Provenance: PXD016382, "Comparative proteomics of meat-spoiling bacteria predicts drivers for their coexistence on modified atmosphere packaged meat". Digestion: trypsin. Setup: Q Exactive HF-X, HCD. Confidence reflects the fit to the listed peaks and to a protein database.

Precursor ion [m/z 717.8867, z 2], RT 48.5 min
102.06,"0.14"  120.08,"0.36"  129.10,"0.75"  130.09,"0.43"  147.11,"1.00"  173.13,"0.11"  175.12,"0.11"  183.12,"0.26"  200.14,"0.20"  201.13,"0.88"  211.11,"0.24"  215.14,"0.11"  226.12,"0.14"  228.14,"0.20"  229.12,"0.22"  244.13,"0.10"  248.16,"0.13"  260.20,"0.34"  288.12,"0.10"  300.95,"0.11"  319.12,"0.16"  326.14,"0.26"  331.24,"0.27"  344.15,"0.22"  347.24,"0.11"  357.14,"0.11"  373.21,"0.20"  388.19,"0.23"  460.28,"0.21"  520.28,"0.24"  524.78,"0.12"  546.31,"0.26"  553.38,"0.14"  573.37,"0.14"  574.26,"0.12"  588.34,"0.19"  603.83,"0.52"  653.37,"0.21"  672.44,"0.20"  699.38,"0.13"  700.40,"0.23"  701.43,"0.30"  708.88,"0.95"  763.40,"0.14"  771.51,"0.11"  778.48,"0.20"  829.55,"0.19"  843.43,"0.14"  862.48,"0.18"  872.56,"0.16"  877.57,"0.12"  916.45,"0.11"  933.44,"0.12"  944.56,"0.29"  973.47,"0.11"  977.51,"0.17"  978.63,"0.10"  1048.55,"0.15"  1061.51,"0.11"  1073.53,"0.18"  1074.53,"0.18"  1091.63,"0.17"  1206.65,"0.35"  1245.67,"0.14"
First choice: EVDFDKLQEAIK
Reliability: 99%
Other possibilities: none
Monoisotopic mass: 1433.7402 Da | Precursor error: +13.0 ppm | Share of listed intensity explained: 58% | Backbone bonds with an ion: 10 of 11 | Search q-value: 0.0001 | Protein: Asparagine--tRNA ligase (asnS, A0AAW8RH71) | Position in protein: 363-374 | Protein's organism: Carnobacterium divergens | Observed mass: 1433.759 Da | Stretches of unproven order: D5-K6
Peak annotations: 102.06 -> a1; 120.08 -> immonium F; 129.10 -> y1-H2O; 130.09 -> y1-NH3; 147.11 -> y1; 201.13 -> a2; 211.11 -> b2-H2O; 229.12 -> b2; 244.13 -> int(DK); 260.20 -> y2; 326.14 -> b3-H2O; 331.24 -> y3; 344.15 -> b3; 460.28 -> y4; 546.31 -> y9++; 588.34 -> y5; 603.83 -> y10++; 653.37 -> y11++; 701.43 -> y6; 708.88 -> parent-H2O++; 944.56 -> y8; 1091.63 -> y9; 1206.65 -> y10